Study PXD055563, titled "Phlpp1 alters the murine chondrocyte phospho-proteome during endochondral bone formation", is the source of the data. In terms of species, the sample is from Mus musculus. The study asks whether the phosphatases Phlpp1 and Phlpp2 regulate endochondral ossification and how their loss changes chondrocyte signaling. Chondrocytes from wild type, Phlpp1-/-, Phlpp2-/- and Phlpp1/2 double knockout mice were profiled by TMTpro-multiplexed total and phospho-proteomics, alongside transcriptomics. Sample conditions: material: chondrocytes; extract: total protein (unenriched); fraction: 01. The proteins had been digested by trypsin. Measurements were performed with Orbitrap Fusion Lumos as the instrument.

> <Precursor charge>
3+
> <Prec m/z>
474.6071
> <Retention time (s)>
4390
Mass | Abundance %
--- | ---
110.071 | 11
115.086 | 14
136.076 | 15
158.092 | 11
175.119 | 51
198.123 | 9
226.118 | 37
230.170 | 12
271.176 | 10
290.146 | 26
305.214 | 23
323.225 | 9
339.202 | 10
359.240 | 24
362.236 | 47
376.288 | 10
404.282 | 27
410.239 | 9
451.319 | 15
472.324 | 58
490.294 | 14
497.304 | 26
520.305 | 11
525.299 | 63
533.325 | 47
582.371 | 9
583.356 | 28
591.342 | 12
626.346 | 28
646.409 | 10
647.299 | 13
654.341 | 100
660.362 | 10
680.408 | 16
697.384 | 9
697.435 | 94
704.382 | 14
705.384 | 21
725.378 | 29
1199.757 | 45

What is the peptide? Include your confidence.
(tmtpro)-GYEAPQIALR - high

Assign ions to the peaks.
Y immonium 136.076
y1-NH3 158.092
y1 175.119
PQ-CO internal 198.123
PQ internal 226.118
y2-NH3 271.176
tag ion 305.214
PQI internal 339.202
y3 359.240
b1 362.236
APQI internal 410.239
y4 472.324
a2 497.304
b2 525.299
y5-NH3 583.356
a3 626.346
b3 654.341
y6-NH3 680.408
a4 697.384
y6 697.435
b4 725.378

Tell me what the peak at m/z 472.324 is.
For m/z 472.324, the assignment is y4: the last 4 residues (IALR), charge 1+.

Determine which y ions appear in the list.
y1, y3, y4 and y6.